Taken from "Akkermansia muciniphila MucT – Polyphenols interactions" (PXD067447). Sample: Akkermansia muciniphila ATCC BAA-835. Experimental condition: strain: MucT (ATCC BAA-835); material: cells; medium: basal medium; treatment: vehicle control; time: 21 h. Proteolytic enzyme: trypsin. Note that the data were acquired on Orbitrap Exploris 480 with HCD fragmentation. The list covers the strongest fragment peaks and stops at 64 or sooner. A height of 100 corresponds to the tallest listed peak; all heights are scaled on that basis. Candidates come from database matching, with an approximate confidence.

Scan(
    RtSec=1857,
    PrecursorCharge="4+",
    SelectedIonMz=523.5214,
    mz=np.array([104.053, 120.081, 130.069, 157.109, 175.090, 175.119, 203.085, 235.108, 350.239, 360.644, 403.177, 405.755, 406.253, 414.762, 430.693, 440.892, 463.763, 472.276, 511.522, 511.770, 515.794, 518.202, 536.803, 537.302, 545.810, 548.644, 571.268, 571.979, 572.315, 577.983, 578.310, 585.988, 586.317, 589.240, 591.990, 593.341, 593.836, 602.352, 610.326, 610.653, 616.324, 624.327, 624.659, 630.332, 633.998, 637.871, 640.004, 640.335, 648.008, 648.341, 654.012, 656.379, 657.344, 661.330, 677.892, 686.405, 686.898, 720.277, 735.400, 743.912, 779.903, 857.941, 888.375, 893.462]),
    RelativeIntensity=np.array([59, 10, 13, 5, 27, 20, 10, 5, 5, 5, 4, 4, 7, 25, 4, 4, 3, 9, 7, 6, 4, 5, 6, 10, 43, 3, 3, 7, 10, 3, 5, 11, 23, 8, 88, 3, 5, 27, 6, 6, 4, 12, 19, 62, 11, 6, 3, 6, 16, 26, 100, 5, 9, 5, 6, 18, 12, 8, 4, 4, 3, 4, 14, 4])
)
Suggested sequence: MADMRDPAIFDEVLRRR 0.99
Modified residues: none | Calculated monoisotopic mass: 2090.0513 Da | Organism: Akkermansia muciniphila | Neutral mass: 2090.056 Da | Order not shown by the fragments: M4-R5, V13-R16
Assignments: 104.053 [immonium M] | 120.081 [immonium F] | 157.109 [y1-H2O] | 175.090 [a2] | 175.119 [y1] | 203.085 [b2] | 350.239 [y5²⁺] | 360.644 [b6²⁺] | 403.177 [int. DMR] | 405.755 [y6-H2O²⁺] | 406.253 [y6-NH3²⁺] | 414.762 [y6²⁺] | 463.763 [y7-NH3²⁺] | 472.276 [y7²⁺] | 518.202 [int. DMRD] | 536.803 [y8-H2O²⁺] | 537.302 [y8-NH3²⁺] | 545.810 [y8²⁺] | 591.990 [y14³⁺] | 593.341 [y9-H2O²⁺] | 593.836 [y9-NH3²⁺] | 602.352 [y9²⁺] | 630.332 [y15³⁺] | 637.871 [y10²⁺] | 654.012 [y16³⁺] | 720.277 [b6] | 735.400 [y12-NH3²⁺] | 743.912 [y12²⁺] | 888.375 [b8]